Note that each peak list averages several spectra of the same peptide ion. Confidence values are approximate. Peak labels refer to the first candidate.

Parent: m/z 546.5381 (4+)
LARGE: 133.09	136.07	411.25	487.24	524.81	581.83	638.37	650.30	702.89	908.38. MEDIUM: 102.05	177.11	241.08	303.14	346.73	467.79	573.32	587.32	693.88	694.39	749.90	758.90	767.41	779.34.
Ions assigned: 102.05 (imm. E); 136.07 (imm. Y); 346.73 (y(3)++); 411.25 (y(4)++); 467.79 (y(5)++); 487.24 (b(3)); 524.81 (y(6)++); 573.32 (y(7)-NH3++); 581.83 (y(7)++); 638.37 (y(8)++); 650.30 (b(4)); 694.39 (y(9)-NH3++); 702.89 (y(9)++); 758.90 (y(10)-NH3++); 767.41 (y(10)++); 779.34 (b(5)); 908.38 (b(6))
Candidate: [iTRAQ4plex]-NNNYEEINNIEK[iTRAQ4plex]EK[iTRAQ4plex]
Match confidence: very strong
Share of listed intensity explained: 86%
Cleavages seen: 9 of 13
Residues the ladder does not order: N1-N3, K12-K14

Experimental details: Species sampled: Plasmodium falciparum. For these spectra the fragmentation method was HCD.